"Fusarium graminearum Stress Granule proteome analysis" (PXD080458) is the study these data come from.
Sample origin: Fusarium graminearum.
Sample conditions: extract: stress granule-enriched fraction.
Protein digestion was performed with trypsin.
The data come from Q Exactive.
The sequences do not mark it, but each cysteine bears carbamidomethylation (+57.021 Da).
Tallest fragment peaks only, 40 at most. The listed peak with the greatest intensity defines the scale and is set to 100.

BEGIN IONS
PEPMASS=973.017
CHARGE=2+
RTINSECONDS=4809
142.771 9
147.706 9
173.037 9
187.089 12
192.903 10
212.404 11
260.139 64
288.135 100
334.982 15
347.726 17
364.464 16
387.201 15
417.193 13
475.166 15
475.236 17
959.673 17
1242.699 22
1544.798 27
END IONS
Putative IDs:
* TWITNSPIADVLMVWAK: 60%
Observed mass: 1944.019 Da
Ion assignments:
| m/z | ion |
|---|---|
| 260.14 | a2 |
| 288.14 | b2 |
| 387.20 | y3-NH3 |
| 417.19 | MVW internal |
| 1242.70 | y11 |
| 1544.80 | y14 |